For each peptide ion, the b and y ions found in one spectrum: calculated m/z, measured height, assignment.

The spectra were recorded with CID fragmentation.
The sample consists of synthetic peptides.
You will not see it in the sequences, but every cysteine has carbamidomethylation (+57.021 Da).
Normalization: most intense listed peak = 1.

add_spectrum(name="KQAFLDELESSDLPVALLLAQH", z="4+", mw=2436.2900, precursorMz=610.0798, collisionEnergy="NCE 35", masses=np.array([178.090, 238.137, 257.161, 284.135, 291.174, 328.198, 347.716, 352.192, 355.172, 383.235, 416.714, 468.257, 473.256, 475.266, 481.295, 537.777, 537.837, 581.293, 581.341, 588.350, 595.351, 624.809, 638.867, 682.322, 682.383, 694.425, 703.377, 738.864, 746.904, 765.462, 787.391, 803.446, 832.420, 836.925, 864.530, 872.444, 925.481, 928.986, 945.504, 961.583, 985.528, 1042.070, 1055.557, 1074.547, 1074.667, 1077.588, 1141.618, 1155.105, 1161.579, 1189.694, 1248.611, 1276.726, 1363.638, 1363.758, 1476.722]), heights=np.array([0.01, 0.01, 0.01, 0.08, 0.06, 0.03, 0.06, 0.02, 0.74, 0.13, 0.06, 0.96, 0.32, 0.19, 0.26, 0.50, 0.50, 0.93, 0.93, 0.40, 0.21, 0.09, 0.25, 1.00, 1.00, 0.38, 0.12, 0.18, 0.84, 0.19, 0.09, 0.18, 0.31, 0.20, 0.16, 0.60, 0.03, 0.86, 0.15, 0.19, 0.32, 0.01, 0.01, 0.06, 0.06, 0.02, 0.01, 0.01, 0.01, 0.01, 0.01, 0.01, 0.01, 0.01, 0.01]), assignment=["y3^2", "b4^2", "b2", "y2", "y5^2", "b3", "y6^2", "b6^2", "y3", "y7^2", "b7^2", "y4", "b8^2", "b4", "y9^2", "b9^2", "y10^2", "b10^2", "y5", "b5", "y11^2", "b11^2", "y12^2", "b12^2", "y13^2", "y6", "b6", "b13^2", "y14^2", "y7", "b14^2", "y15^2", "b7", "b15^2", "y8", "b16^2", "y17^2", "b17^2", "b8", "y9", "b18^2", "b19^2", "y19^2", "b9", "y10", "b20^2", "b21^2", "y21^2", "b10", "y11", "b11", "y12", "b12", "y13", "b13"])

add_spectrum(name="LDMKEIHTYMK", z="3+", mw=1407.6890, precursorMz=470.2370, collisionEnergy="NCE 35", masses=np.array([147.113, 221.112, 229.118, 271.636, 278.153, 340.165, 360.159, 365.694, 396.707, 434.223, 441.217, 461.229, 484.747, 488.254, 525.276, 542.264, 566.279, 590.796, 617.296, 631.799, 648.310, 679.323, 730.380, 792.407, 867.439, 921.450, 968.487, 1049.545, 1131.550]), heights=np.array([0.03, 0.01, 0.16, 0.01, 0.02, 0.06, 0.01, 0.01, 0.37, 0.11, 0.10, 0.11, 0.03, 0.04, 0.14, 0.18, 0.09, 1.00, 0.24, 0.16, 0.58, 0.05, 0.03, 0.02, 0.01, 0.05, 0.01, 0.01, 0.01]), assignment=["y1", "y3^2", "b2", "y4^2", "y2", "y5^2", "b3", "b6^2", "y6^2", "b7^2", "y3", "y7^2", "b8^2", "b4", "y8^2", "y4", "b9^2", "y9^2", "b5", "b10^2", "y10^2", "y5", "b6", "y6", "b7", "y7", "b8", "y8", "b9"])

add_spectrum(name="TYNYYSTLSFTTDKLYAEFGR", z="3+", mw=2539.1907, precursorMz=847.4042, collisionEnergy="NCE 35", masses=np.array([265.118, 290.148, 379.161, 379.209, 428.222, 492.269, 508.251, 542.225, 579.289, 600.306, 650.830, 705.288, 724.364, 742.352, 767.880, 792.320, 824.422, 855.436, 874.946, 893.368, 899.930, 918.462, 981.462, 983.531, 999.994, 1006.452, 1016.981, 1081.502, 1081.526, 1093.484, 1098.558, 1138.547, 1183.547, 1199.605, 1220.079, 1240.552, 1300.653, 1341.600, 1447.722, 1534.754, 1557.674, 1748.885]), heights=np.array([0.03, 0.01, 0.03, 0.03, 0.01, 0.01, 0.02, 0.04, 0.03, 0.01, 0.02, 0.02, 0.04, 0.05, 0.09, 0.01, 0.05, 0.01, 0.08, 0.01, 0.02, 0.28, 0.02, 0.01, 0.54, 0.01, 0.01, 0.28, 0.28, 0.01, 0.01, 1.00, 0.01, 0.01, 0.01, 0.01, 0.01, 0.01, 0.01, 0.01, 0.01, 0.01]), assignment=["b2", "y5^2", "b3", "y3", "y7^2", "y8^2", "y4", "b4", "y5", "y10^2", "y11^2", "b5", "y12^2", "y6", "y13^2", "b6", "y14^2", "y7", "y15^2", "b7", "b15^2", "y16^2", "b16^2", "y8", "y17^2", "b8", "b17^2", "b18^2", "y18^2", "b9", "y9", "y19^2", "b20^2", "y10", "y20^2", "b10", "y11", "b11", "y12", "y13", "b13", "y15"])

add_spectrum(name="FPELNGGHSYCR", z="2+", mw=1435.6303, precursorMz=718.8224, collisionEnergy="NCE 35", masses=np.array([245.128, 335.150, 374.171, 418.677, 470.220, 475.698, 487.255, 498.213, 532.241, 551.751, 585.245, 596.762, 601.298, 631.767, 645.288, 658.320, 722.304, 779.325, 836.347, 852.400, 939.432, 950.390, 1063.474, 1102.495, 1192.516, 1262.526, 1289.569]), heights=np.array([0.05, 0.07, 0.17, 0.05, 0.05, 0.12, 0.12, 0.18, 0.12, 0.02, 0.61, 0.20, 0.13, 0.06, 1.00, 0.18, 0.01, 0.15, 0.43, 0.24, 0.07, 0.73, 0.34, 0.04, 0.19, 0.05, 0.08]), assignment=["b2", "y2", "b3", "y7^2", "b9^2", "y8^2", "b4", "y3", "y9^2", "b10^2", "y4", "y10^2", "b5", "b11^2", "y11^2", "b6", "y5", "y6", "y7", "b8", "b9", "y8", "y9", "b10", "y10", "b11", "y11"])

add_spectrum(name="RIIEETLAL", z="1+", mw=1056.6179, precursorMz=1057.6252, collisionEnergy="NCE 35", masses=np.array([383.277, 512.319, 546.313, 641.362, 742.409, 855.493, 901.524, 926.531]), heights=np.array([0.11, 0.74, 0.01, 0.80, 0.20, 0.41, 0.01, 1.00]), assignment=["b3", "b4", "y5", "b5", "b6", "b7", "y8", "b8"])

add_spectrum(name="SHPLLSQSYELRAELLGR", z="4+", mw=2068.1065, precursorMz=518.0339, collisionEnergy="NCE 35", masses=np.array([173.116, 175.119, 218.121, 225.098, 232.140, 272.168, 294.179, 318.179, 322.151, 345.224, 382.208, 407.748, 425.725, 435.235, 436.242, 458.309, 464.290, 471.249, 478.928, 507.256, 507.939, 528.812, 537.942, 545.634, 548.319, 571.777, 575.637, 583.328, 610.343, 615.679, 632.339, 635.351, 653.859, 658.388, 661.365, 706.370, 717.889, 761.405, 763.410, 806.410, 814.489, 850.442, 862.952, 919.494, 927.573, 991.545, 1013.505, 1142.548]), heights=np.array([0.02, 0.03, 0.01, 0.14, 0.05, 0.02, 0.01, 0.12, 0.01, 0.07, 0.19, 0.43, 0.32, 0.07, 0.20, 0.08, 0.36, 0.08, 0.19, 0.15, 0.21, 0.66, 0.02, 0.03, 0.19, 0.14, 0.05, 0.03, 1.00, 0.12, 0.08, 0.09, 0.99, 0.04, 0.02, 0.03, 0.07, 0.04, 0.06, 0.06, 0.01, 0.04, 0.07, 0.01, 0.01, 0.01, 0.01, 0.01]), assignment=["y3^2", "y1", "b4^2", "b2", "y2", "y7^3", "y5^2", "b6^2", "b3", "y3", "b7^2", "y7^2", "b8^2", "b4", "y11^3", "y4", "y8^2", "b12^3", "y12^3", "b9^2", "y13^3", "y9^2", "b14^3", "y14^3", "b5", "b10^2", "b15^3", "y15^3", "y10^2", "y16^3", "b17^3", "b6", "y11^2", "y6", "y17^3", "b12^2", "y12^2", "y13^2", "b7", "b14^2", "y7", "b8", "b15^2", "b16^2", "y8", "y17^2", "b9", "b10"])

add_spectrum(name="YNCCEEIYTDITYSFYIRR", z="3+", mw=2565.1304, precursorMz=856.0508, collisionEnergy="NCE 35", masses=np.array([278.114, 304.187, 331.220, 421.238, 438.144, 444.304, 502.769, 553.293, 598.175, 607.367, 609.835, 667.349, 717.872, 727.217, 799.404, 841.468, 856.260, 969.344, 1105.579, 1132.407, 1218.663, 1233.455, 1333.690, 1348.482, 1562.614]), heights=np.array([0.09, 0.01, 0.01, 0.05, 0.11, 0.01, 0.04, 0.05, 0.03, 0.01, 0.24, 0.05, 0.29, 0.08, 1.00, 0.10, 0.01, 0.07, 0.01, 0.02, 0.02, 0.01, 0.01, 0.01, 0.01]), assignment=["b2", "y4^2", "y2", "y6^2", "b3", "y3", "y7^2", "y8^2", "b4", "y4", "y9^2", "y10^2", "y11^2", "b5", "y12^2", "y6", "b6", "b7", "y8", "b8", "y9", "b9", "y10", "b10", "b12"])

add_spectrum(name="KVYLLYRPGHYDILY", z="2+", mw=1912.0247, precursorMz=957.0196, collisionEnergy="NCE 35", masses=np.array([295.165, 391.234, 408.249, 489.240, 504.318, 517.313, 523.276, 567.291, 614.353, 617.402, 686.340, 705.364, 753.399, 761.906, 780.465, 809.941, 823.398, 880.420, 892.972, 936.567, 977.473, 1033.619, 1090.641, 1133.574, 1227.700, 1296.637, 1390.763, 1409.721, 1505.790, 1522.805, 1618.874, 1685.869, 1784.937]), heights=np.array([0.01, 0.04, 0.01, 0.01, 0.06, 0.01, 0.02, 0.01, 0.05, 0.14, 0.03, 0.04, 1.00, 0.03, 0.12, 0.24, 0.06, 0.02, 0.03, 0.55, 0.25, 0.01, 0.02, 0.17, 0.08, 0.19, 0.02, 0.07, 0.05, 0.03, 0.01, 0.01, 0.01]), assignment=["y2", "b3", "y3", "y8^2", "b4", "b8^2", "y4", "y9^2", "b10^2", "b5", "y5", "y11^2", "b12^2", "y12^2", "b6", "b13^2", "y6", "y7", "y14^2", "b7", "y8", "b8", "b9", "y9", "b10", "y10", "b11", "y11", "b12", "y12", "b13", "y13", "y14"])

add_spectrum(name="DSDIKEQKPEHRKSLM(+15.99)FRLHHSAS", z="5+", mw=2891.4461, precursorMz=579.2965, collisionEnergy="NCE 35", masses=np.array([177.087, 180.084, 201.093, 203.066, 264.119, 269.622, 280.140, 315.494, 318.093, 318.835, 326.164, 401.178, 404.215, 405.541, 431.177, 434.552, 436.546, 472.738, 477.250, 488.579, 521.264, 529.284, 538.237, 551.267, 560.288, 574.970, 585.786, 597.983, 607.809, 646.995, 651.321, 651.325, 688.315, 693.034, 715.372, 732.365, 735.720, 748.051, 778.734, 785.746, 793.423, 796.413, 807.422, 816.373, 839.929, 859.127, 861.952, 896.471, 897.470, 906.129, 926.473, 926.480, 944.468, 954.490, 975.000, 1041.521, 1043.523, 1101.526, 1103.077, 1121.573, 1170.564, 1178.115, 1214.610, 1463.724]), heights=np.array([0.01, 0.01, 0.01, 0.04, 0.01, 0.01, 0.01, 0.01, 0.06, 0.02, 0.01, 0.04, 0.01, 0.01, 0.03, 0.01, 0.01, 0.04, 0.02, 0.10, 0.16, 0.06, 0.13, 0.22, 0.07, 0.01, 0.07, 0.01, 0.09, 0.09, 1.00, 1.00, 0.16, 0.15, 0.04, 0.02, 0.05, 0.04, 0.04, 0.02, 0.02, 0.01, 0.01, 0.12, 0.01, 0.01, 0.01, 0.01, 0.01, 0.01, 0.01, 0.01, 0.03, 0.01, 0.01, 0.01, 0.01, 0.01, 0.01, 0.01, 0.01, 0.01, 0.01, 0.01]), assignment=["y2", "y5^3", "y4^2", "b2", "y3", "y5^2", "b5^2", "b8^3", "b3", "y8^3", "y6^2", "y4", "y7^2", "y10^3", "b4", "y11^3", "b11^3", "b8^2", "y12^3", "b12^3", "b9^2", "y13^3", "y5", "y9^2", "b14^3", "y14^3", "b10^2", "b15^3", "y10^2", "b16^3", "y6", "y11^2", "b6", "y17^3", "y12^2", "b12^2", "y18^3", "b18^3", "y19^3", "b19^3", "y13^2", "b13^2", "y7", "b7", "b14^2", "y21^3", "y14^2", "b15^2", "y22^3", "b22^3", "y15^2", "y23^3", "b8", "y8", "y16^2", "b9", "b17^2", "y9", "y18^2", "b18^2", "b10", "b19^2", "y10", "b12"])

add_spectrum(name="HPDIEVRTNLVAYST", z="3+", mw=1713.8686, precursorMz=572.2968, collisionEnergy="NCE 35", masses=np.array([207.098, 235.119, 346.174, 350.146, 370.161, 424.225, 441.198, 463.230, 474.749, 512.775, 531.770, 540.266, 562.309, 588.312, 592.273, 626.830, 637.846, 653.350, 673.365, 683.372, 740.886, 754.896, 767.393, 789.412, 798.412, 868.441, 948.490, 1024.542, 1062.533]), heights=np.array([0.07, 0.02, 0.01, 0.01, 0.05, 0.02, 0.06, 0.12, 0.01, 0.46, 0.09, 0.09, 0.09, 0.05, 0.04, 0.01, 0.32, 0.01, 0.41, 0.01, 0.02, 1.00, 0.04, 0.03, 0.75, 0.02, 0.01, 0.02, 0.01]), assignment=["y2", "b2", "b6^2", "b3", "y3", "b7^2", "y4", "b4", "b8^2", "y9^2", "b9^2", "y5", "y10^2", "b10^2", "b5", "y11^2", "b11^2", "y6", "b12^2", "y12^2", "y13^2", "b13^2", "y7", "y14^2", "b14^2", "y8", "b8", "y9", "b9"])

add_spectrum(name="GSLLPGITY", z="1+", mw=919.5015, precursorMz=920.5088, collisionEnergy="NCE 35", masses=np.array([258.145, 283.129, 371.229, 396.213, 453.234, 468.282, 525.303, 550.287, 638.387, 663.371, 739.435, 776.455, 863.487]), heights=np.array([0.01, 0.01, 0.01, 0.01, 0.01, 0.01, 0.03, 1.00, 0.37, 0.09, 0.20, 0.01, 0.01]), assignment=["b3", "y2", "b4", "y3", "y4", "b5", "b6", "y5", "b7", "y6", "b8", "y7", "y8"])

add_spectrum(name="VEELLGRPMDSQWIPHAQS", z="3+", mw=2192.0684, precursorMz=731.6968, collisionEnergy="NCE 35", masses=np.array([229.118, 234.108, 270.132, 305.146, 326.674, 358.161, 399.229, 419.714, 442.204, 471.245, 483.743, 513.276, 527.259, 539.257, 570.790, 584.329, 584.773, 614.306, 641.350, 652.341, 678.335, 698.819, 771.375, 776.870, 797.452, 805.381, 827.917, 838.421, 876.443, 894.504, 966.479, 1025.545, 1047.507, 1053.511, 1140.572, 1168.538, 1227.604, 1355.662, 1396.631, 1541.742]), heights=np.array([0.04, 0.01, 0.01, 0.01, 0.01, 0.05, 0.02, 0.07, 0.01, 0.08, 0.01, 0.01, 0.02, 0.27, 0.08, 0.21, 0.21, 0.03, 0.03, 0.10, 0.19, 0.21, 0.22, 0.07, 0.16, 1.00, 0.28, 0.15, 0.02, 0.01, 0.02, 0.01, 0.01, 0.02, 0.02, 0.01, 0.01, 0.02, 0.01, 0.01]), assignment=["b2", "y2", "y5^2", "y3", "y6^2", "b3", "b7^2", "y7^2", "y4", "b4", "y8^2", "b9^2", "y9^2", "y5", "b10^2", "b5", "y10^2", "b11^2", "b6", "y6", "b12^2", "y12^2", "b13^2", "y13^2", "b7", "y14^2", "b14^2", "y7", "b15^2", "b8", "y8", "b9", "y18^2", "y9", "b10", "y10", "b11", "b12", "y12", "b13"])

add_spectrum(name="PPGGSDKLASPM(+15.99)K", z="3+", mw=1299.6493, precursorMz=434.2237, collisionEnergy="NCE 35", masses=np.array([147.113, 147.578, 195.113, 196.104, 252.134, 294.148, 309.156, 320.158, 331.681, 376.701, 391.201, 395.728, 396.188, 412.219, 455.735, 478.233, 496.758, 504.261, 511.215, 525.268, 549.270, 553.779, 577.779, 602.306, 639.310, 662.354, 752.394, 790.449, 823.431, 905.476, 910.463, 1106.551]), heights=np.array([0.02, 0.02, 0.01, 0.01, 0.01, 0.02, 0.01, 0.03, 0.10, 0.24, 0.13, 0.18, 0.18, 0.13, 0.02, 0.27, 0.01, 0.01, 0.17, 0.01, 0.53, 0.14, 0.13, 1.00, 0.33, 0.14, 0.01, 0.01, 0.01, 0.01, 0.01, 0.01]), assignment=["y1", "y2^2", "b2", "y3^2", "b3", "y2", "b4", "b7^2", "y6^2", "b8^2", "y3", "y7^2", "b5", "b9^2", "b10^2", "y4", "y9^2", "b11^2", "b6", "y10^2", "y5", "y11^2", "b12^2", "y12^2", "b7", "y6", "b8", "y7", "b9", "y8", "b10", "y11"])

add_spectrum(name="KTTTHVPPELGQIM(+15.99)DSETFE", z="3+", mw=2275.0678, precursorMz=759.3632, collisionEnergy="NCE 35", masses=np.array([230.150, 285.156, 295.129, 331.198, 334.690, 383.216, 396.177, 432.245, 496.264, 525.219, 552.806, 569.304, 581.317, 612.251, 645.346, 668.373, 701.888, 727.278, 765.425, 775.406, 832.919, 862.478, 874.313, 876.435, 940.957, 973.446, 987.398, 991.480, 991.521, 1023.970, 1065.015, 1074.494, 1104.605, 1115.456, 1161.626, 1172.478, 1285.562, 1289.685, 1402.769, 1511.657]), heights=np.array([0.01, 0.02, 0.14, 0.02, 0.05, 0.06, 0.06, 0.05, 0.12, 0.04, 0.13, 0.11, 0.06, 0.36, 0.25, 0.58, 0.19, 0.28, 0.01, 0.14, 0.10, 0.01, 0.08, 0.09, 0.52, 0.08, 0.10, 1.00, 1.00, 0.04, 0.52, 0.22, 0.05, 0.02, 0.04, 0.04, 0.01, 0.01, 0.01, 0.01]), assignment=["b2", "b5^2", "y2", "b3", "b6^2", "b7^2", "y3", "b4", "b9^2", "y4", "b10^2", "b5", "b11^2", "y5", "b12^2", "b6", "b13^2", "y6", "b7", "b14^2", "b15^2", "b8", "y7", "b16^2", "b17^2", "y17^2", "y8", "b18^2", "b9", "y18^2", "b19^2", "y19^2", "b10", "y9", "b11", "y10", "y11", "b12", "b13", "y13"])